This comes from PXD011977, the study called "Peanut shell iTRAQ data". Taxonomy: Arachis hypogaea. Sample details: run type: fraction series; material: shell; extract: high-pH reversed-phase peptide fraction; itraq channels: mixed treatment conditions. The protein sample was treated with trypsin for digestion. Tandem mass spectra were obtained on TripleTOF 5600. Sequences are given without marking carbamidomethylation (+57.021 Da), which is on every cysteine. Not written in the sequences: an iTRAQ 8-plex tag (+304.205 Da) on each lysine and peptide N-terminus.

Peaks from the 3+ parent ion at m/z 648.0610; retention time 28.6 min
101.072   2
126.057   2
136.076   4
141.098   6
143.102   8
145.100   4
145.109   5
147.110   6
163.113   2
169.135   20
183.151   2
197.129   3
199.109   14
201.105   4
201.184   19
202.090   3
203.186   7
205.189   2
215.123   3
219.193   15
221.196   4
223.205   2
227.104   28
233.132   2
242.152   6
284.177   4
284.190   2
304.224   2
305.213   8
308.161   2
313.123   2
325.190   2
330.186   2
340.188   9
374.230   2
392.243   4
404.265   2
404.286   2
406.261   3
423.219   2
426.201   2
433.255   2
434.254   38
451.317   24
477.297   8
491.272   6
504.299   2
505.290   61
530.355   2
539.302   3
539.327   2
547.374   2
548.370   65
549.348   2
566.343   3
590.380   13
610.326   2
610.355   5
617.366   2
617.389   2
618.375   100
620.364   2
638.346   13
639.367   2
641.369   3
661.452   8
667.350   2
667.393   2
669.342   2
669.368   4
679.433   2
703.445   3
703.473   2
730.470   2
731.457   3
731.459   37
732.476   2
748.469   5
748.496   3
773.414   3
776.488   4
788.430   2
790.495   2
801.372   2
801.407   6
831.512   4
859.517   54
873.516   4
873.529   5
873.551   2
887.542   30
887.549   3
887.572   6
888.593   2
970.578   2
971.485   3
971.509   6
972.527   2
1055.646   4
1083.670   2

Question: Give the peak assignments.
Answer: 169.135 -> internal PV-CO | 197.129 -> internal PV | 199.109 -> internal PE-CO | 227.104 -> internal PE | 305.213 -> intact tag | 340.188 -> internal PEL | 406.261 -> a1 | 434.254 -> b1 | 451.317 -> y1 | 477.297 -> a2 | 505.290 -> b2 | 530.355 -> y2-H2O | 548.370 -> y2 | 590.380 -> a3 | 618.375 -> b3 | 661.452 -> y3 | 731.459 -> b4 | 790.495 -> y4 | 859.517 -> b5 | 887.549 -> y5 | 1055.646 -> b7 | 1083.670 -> y7

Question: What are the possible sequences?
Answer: EALLQPVPELPK - secure

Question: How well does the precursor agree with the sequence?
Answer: The theoretical m/z is 648.0660, which gives an error of -7.6 ppm.

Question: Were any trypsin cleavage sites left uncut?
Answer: No site was missed.

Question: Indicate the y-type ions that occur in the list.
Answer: y1, y2, y3, y4, y5 and y7.

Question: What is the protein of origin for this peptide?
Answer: Alpha-1,4 glucan phosphorylase (Ahy_B10g105641, A0A444X8G9), residues 567 to 578.